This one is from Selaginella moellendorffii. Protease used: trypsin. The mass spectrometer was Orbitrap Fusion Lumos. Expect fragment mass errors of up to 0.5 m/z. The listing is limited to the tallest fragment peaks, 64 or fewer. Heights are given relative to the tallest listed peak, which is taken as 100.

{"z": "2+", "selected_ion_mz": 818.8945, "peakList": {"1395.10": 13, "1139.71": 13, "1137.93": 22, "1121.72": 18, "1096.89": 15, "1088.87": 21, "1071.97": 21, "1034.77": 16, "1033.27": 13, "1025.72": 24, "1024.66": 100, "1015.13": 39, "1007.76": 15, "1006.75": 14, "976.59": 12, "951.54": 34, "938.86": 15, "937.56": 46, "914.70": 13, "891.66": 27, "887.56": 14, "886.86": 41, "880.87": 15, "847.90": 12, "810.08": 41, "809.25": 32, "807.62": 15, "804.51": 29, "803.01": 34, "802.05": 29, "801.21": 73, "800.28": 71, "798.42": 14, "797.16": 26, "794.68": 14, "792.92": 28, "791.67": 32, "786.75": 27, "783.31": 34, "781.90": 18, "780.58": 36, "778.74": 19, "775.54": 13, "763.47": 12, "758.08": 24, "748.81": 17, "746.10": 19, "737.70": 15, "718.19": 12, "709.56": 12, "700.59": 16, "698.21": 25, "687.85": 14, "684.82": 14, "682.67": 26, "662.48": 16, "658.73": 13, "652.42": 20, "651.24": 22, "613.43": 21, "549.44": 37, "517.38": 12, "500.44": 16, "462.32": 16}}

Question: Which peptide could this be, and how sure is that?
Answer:
1. IEQEISGW[Dioxidation]LSAESR	good, 90%

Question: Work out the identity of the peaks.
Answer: 462.32 is y4+, 500.44 is b4+, 549.44 is y5+, 613.43 is b5+, 662.48 is y6+, 698.21 is y12++, 700.59 is b6+, 810.08 is precursor-H2O++, 937.56 is y8+, 1024.66 is y9+, 1025.72 is y9+ 13C

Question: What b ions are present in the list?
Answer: b4, b5 and b6.

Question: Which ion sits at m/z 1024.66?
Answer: mz=1024.66; ion=y9+; description=the last 9 residues (SGWLSAESR), charge 1+

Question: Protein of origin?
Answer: Apple domain-containing protein (SELMODRAFT_430784, D8TAI2), residues 1237 to 1250 (shared; other genes: 1).